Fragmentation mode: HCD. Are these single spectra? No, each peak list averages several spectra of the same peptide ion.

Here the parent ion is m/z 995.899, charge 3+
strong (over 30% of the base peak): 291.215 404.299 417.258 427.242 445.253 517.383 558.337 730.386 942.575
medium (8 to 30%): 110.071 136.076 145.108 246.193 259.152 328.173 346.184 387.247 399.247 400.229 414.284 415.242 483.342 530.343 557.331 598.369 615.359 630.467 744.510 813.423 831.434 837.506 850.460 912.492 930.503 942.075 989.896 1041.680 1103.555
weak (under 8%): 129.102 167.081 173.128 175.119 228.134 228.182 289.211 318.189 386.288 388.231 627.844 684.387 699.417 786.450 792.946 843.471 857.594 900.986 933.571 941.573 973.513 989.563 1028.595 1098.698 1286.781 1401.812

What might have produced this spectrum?
[iTRAQ4plex]-NSVIGDTVGDPLK[iTRAQ4plex]DTSGPSLNILIK[iTRAQ4plex] (high, 99%)

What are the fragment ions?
[(291.215, "y1"), (404.299, "y2"), (517.383, "y3"), (630.467, "y4"), (744.510, "y5"), (857.594, "y6"), (1041.680, "y8"), (1098.698, "y9"), (1286.781, "y11"), (1401.812, "y12"), (837.506, "y13²⁺"), (942.575, "y15²⁺"), (1028.595, "y17²⁺"), (259.152, "b1"), (346.184, "b2"), (445.253, "b3"), (558.337, "b4"), (615.359, "b5"), (730.386, "b6"), (831.434, "b7"), (930.503, "b8"), (792.946, "b13²⁺"), (850.460, "b14²⁺"), (900.986, "b15²⁺"), (386.288, "y2-H2O"), (933.571, "y15-H2O²⁺"), (328.173, "b2-H2O"), (427.242, "b3-H2O"), (813.423, "b7-H2O"), (912.492, "b8-H2O"), (318.189, "a2"), (417.258, "a3"), (530.343, "a4"), (989.896, "precursor-H2O³⁺"), (228.134, "LN internal"), (388.231, "K[iTRAQ4plex]D internal"), (483.342, "PLK[iTRAQ4plex] internal"), (598.369, "DPLK[iTRAQ4plex] internal"), (699.417, "PLK[iTRAQ4plex]DT internal"), (786.450, "PLK[iTRAQ4plex]DTS internal"), (145.108, "whole tag")]